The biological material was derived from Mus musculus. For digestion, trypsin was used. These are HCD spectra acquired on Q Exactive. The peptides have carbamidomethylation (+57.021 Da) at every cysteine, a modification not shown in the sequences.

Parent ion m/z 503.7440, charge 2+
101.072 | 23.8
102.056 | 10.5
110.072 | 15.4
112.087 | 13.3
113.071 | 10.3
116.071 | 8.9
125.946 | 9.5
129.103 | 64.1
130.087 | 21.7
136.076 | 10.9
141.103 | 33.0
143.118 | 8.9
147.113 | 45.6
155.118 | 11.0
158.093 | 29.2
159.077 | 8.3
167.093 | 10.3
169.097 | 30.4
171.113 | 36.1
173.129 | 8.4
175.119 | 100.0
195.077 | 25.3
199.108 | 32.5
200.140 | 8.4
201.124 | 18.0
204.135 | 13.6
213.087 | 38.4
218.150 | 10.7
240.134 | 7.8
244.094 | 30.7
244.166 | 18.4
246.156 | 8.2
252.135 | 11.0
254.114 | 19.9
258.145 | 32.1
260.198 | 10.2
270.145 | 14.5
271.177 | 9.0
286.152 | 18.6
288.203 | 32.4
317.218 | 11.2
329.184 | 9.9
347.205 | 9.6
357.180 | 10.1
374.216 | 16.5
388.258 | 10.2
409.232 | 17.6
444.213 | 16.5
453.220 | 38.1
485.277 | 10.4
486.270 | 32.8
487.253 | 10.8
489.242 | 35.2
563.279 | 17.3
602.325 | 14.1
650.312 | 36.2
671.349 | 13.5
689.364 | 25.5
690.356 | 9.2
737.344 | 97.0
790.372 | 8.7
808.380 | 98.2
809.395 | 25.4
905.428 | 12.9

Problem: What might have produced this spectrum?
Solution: TPASSSETAR (confidence 99%)

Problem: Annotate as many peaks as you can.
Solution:
* 102.056 = immonium E
* 112.087 = immonium R-17
* 158.093 = y(1)-17
* 171.113 = a(2)
* 175.119 = y(1)
* 199.108 = b(2)
* 246.156 = y(2)
* 252.135 = b(3)-18
* 270.145 = b(3)
* 329.184 = a(4)
* 347.205 = y(3)
* 357.180 = b(4)
* 444.213 = b(5)
* 453.220 = y(9)^2
* 563.279 = y(5)
* 650.312 = y(6)
* 737.344 = y(7)
* 790.372 = y(8)-18
* 808.380 = y(8)
* 905.428 = y(9)

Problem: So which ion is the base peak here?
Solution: Ion: y(1). m/z: 175.119. Corresponds to the last residue (R), charge 1+.

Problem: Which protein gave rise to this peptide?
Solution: Echinoderm microtubule-associated protein-like 4 (Eml4, Q3UMY5), residues 895 to 904.

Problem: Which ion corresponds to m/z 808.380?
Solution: m/z: 808.380 | Ion: y(8) | Description: the last 8 residues (ASSSETAR), charge 1+